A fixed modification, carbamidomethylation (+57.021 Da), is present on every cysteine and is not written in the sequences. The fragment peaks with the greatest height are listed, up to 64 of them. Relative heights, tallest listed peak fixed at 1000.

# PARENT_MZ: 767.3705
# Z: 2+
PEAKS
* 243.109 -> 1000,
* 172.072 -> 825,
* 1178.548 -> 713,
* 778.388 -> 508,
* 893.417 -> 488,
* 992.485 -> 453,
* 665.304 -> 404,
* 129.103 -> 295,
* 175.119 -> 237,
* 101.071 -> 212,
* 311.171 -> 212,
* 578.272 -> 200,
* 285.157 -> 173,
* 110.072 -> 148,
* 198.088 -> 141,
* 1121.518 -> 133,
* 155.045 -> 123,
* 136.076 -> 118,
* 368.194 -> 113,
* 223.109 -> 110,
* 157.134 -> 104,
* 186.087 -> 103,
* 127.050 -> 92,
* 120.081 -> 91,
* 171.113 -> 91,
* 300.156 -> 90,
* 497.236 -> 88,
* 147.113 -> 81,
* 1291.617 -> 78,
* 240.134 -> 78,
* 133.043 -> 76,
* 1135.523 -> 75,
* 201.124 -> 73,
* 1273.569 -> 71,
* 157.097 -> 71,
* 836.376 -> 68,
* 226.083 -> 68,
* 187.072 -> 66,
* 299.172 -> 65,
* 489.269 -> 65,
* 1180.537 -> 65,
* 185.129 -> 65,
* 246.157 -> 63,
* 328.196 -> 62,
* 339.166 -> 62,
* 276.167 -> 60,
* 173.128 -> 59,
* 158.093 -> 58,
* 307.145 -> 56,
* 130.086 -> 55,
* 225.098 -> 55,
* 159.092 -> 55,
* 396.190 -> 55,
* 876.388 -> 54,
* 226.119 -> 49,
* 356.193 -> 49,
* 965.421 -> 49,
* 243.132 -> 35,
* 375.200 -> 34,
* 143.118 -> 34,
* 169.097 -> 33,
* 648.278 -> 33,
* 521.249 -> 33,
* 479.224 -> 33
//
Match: GNALGEVDLSGNMTR
Estimated confidence: near certain, 99%
Lower-ranked matches: -
PTMs: none
Mass error: +0.7 ppm
Explained intensity: 68%
Neutral mass: 1532.726 Da
Order not shown by the fragments: G1-N2, N12-M13
Peak assignments: 175.119 [y1]; 276.167 [y2]; 521.249 [y4]; 578.272 [y5]; 665.304 [y6]; 778.388 [y7]; 893.417 [y8]; 992.485 [y9]; 1121.518 [y10]; 1178.548 [y11]; 172.072 [b2]; 243.109 [b3]; 356.193 [b4]; 158.093 [y1-NH3]; 648.278 [y6-NH3]; 876.388 [y8-NH3]; 155.045 [b2-NH3]; 225.098 [b3-H2O]; 226.083 [b3-NH3]; 339.166 [b4-NH3]; 396.190 [b5-NH3]; 328.196 [a4]; 143.118 [int. LG-CO]; 157.134 [int. AL-CO]; 171.113 [int. LG]; 173.128 [int. LS-CO]; 185.129 [int. AL]; 186.087 [int. NA]; 187.072 [int. GE]; 201.124 [int. LS]; 299.172 [int. NAL]; 300.156 [int. LGE]

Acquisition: Biological source: Neurospora crassa. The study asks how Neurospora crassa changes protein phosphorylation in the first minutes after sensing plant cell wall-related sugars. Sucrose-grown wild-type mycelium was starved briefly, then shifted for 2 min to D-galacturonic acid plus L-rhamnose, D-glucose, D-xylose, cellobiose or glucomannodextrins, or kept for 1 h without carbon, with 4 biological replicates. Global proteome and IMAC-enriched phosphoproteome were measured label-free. The sample: strain: FGSC 2489; genotype: wild type; medium: Vogel's salts, pre-grown on 2% sucrose; treatment: D-galacturonic acid + L-rhamnose; dose: 1 mM each; time: 2 minute. The enzyme used for digestion was trypsin. Which instrument? Q Exactive.